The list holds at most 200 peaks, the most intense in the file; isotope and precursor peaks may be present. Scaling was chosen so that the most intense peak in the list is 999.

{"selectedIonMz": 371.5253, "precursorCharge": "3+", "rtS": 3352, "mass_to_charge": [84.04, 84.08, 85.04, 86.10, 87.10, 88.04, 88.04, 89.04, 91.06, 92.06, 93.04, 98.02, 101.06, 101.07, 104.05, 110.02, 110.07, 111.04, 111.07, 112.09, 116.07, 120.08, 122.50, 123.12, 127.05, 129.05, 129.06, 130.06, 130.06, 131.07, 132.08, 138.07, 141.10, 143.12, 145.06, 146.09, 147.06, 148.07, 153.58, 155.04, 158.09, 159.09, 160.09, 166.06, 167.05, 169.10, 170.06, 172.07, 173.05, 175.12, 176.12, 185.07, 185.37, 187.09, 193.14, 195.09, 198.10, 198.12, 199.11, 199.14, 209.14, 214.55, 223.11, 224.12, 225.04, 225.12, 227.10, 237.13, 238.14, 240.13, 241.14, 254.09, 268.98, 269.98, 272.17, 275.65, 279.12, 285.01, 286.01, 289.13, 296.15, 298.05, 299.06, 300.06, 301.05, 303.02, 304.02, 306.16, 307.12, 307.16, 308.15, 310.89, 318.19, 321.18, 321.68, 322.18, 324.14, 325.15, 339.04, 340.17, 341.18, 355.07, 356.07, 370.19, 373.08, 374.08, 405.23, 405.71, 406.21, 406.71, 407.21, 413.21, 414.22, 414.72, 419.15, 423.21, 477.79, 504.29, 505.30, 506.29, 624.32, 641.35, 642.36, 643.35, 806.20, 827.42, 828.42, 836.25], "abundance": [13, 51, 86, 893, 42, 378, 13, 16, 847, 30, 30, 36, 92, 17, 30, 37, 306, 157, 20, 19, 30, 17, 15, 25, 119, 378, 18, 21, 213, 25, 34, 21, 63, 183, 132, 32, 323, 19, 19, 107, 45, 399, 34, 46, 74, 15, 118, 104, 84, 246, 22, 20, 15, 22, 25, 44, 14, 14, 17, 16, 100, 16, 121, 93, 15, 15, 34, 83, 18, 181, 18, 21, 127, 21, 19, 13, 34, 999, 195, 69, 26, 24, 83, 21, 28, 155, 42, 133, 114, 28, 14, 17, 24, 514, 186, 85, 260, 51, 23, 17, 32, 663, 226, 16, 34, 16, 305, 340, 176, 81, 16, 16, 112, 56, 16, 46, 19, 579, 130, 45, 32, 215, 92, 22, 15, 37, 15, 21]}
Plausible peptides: {"DGIWHVVMR": 0.99}
Chemical formula: C50H77N15O12S
Precursor mass error: -5.0 ppm
Explained intensity: 48%
Bond coverage: 7 of 8
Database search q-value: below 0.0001
From protein: Putative Nitrite oxidoreductase, membrane subunit (NITMOv2_3617, A0A0K2GGP7)
Protein positions: 215-223
Observed mass: 1111.554 Da
Order not fixed by the main ion series: D1-G2
Assignments:
86.10 → immonium L/I
504.29 → y4
321.18 → y5(2+)
159.09 → immonium W
88.04 → a1
405.71 → y6-NH3(2+)
110.07 → immonium H
405.23 → y3
324.14 → internal-WH
175.12 → y1
641.35 → y5
321.68 → y5(2+) M+1
406.21 → y6-NH3(2+) M+1
306.16 → y2
145.06 → a2
505.30 → y4 M+1
414.22 → y6(2+)
155.04 → b2-H2O
209.14 → internal-HV-CO
642.36 → y5 M+1
322.18 → y5(2+) M+2
173.05 → b2
237.13 → internal-HV
406.71 → y6-NH3(2+) M+2
289.13 → y2-NH3
414.72 → y6(2+) M+1
325.15 → internal-WH M+1
423.21 → internal-WHV
158.09 → y1-NH3
87.10 → immonium L/I M+1
827.42 → y6
160.09 → immonium W M+1
624.32 → y5-NH3
104.05 → immonium M
296.15 → internal-WH-CO
176.12 → y1 M+1
111.07 → immonium H M+1
112.09 → immonium R-NH3
153.58 → y2(2+)
238.14 → internal-HV M+1
199.14 → internal-VV
89.04 → a1 M+1
828.42 → y6 M+1

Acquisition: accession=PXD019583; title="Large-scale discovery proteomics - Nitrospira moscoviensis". The sample under study is from Nitrospira moscoviensis. Recorded for this sample: run type: fraction series; strain: M-1; genome: NZ_CP011801.1; material: cells; medium: NOB mineral salts medium with nitrite; setting: membrane bioreactor, steady state; extract: soluble protein fraction, high pH reversed-phase fractionated; fraction: high pH fraction 6. The proteins were cleaved with trypsin. The measurements were made on Q Exactive.